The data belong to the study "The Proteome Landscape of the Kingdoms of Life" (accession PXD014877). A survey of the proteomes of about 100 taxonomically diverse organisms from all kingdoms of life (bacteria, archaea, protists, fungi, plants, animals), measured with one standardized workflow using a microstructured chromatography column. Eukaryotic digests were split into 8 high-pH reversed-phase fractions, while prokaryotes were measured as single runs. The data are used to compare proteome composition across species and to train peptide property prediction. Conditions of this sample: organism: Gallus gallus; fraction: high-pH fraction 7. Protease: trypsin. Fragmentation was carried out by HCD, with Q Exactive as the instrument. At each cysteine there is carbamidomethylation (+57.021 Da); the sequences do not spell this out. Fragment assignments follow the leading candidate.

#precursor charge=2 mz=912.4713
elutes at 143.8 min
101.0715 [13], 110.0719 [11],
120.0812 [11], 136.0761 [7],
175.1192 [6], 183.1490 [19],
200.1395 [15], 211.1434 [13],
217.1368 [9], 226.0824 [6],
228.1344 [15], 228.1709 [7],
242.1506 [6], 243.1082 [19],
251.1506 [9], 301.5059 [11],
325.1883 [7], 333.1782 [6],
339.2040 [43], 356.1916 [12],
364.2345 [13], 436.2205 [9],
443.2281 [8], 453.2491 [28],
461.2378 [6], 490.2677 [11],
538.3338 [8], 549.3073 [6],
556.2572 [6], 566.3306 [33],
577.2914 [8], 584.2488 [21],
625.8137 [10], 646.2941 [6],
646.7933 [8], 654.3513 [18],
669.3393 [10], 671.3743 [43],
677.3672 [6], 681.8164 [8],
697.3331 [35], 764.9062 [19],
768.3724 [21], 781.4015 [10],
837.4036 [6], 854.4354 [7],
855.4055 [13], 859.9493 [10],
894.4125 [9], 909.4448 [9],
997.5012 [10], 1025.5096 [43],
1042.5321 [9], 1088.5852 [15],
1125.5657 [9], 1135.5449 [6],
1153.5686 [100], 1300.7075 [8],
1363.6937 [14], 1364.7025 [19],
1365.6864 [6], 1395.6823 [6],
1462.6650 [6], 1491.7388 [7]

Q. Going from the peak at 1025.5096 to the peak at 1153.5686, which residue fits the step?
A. Spacing 128.0590 -> glutamine (Q), residue mass 128.0586.

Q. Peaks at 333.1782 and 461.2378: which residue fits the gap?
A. Gap: 128.0596 | Match: glutamine (Q) | Residue mass: 128.0586

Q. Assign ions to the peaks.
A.
333.1782 → y3
461.2378 → y4
671.3743 → y6
584.2488 → b5
697.3331 → b6
768.3724 → b7
855.4055 → b8
1025.5096 → b10
1153.5686 → b11
577.2914 → b11 2+
625.8137 → b12 2+
1363.6937 → b13
859.9493 → b16 2+
443.2281 → y4-H2O
654.3513 → y6-NH3
781.4015 → y15-H2O 2+
837.4036 → b8-H2O
894.4125 → b9-H2O
1135.5449 → b11-H2O
217.1368 → a2
556.2572 → a5
669.3393 → a6
183.1490 → internal PL-CO
200.1395 → internal NL-CO
211.1434 → internal PL
228.1344 → internal NL
242.1506 → internal IQ
243.1082 → internal QN
251.1506 → internal HI
339.2040 → internal IQP
356.1916 → internal LQN
453.2491 → internal PLQN
566.3306 → internal PLQNL
101.0715 → imm Q
110.0719 → imm H
1364.7025 → b13 isotope

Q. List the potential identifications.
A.
1) MISDHIASGIQPLQNLS (very high, 99%)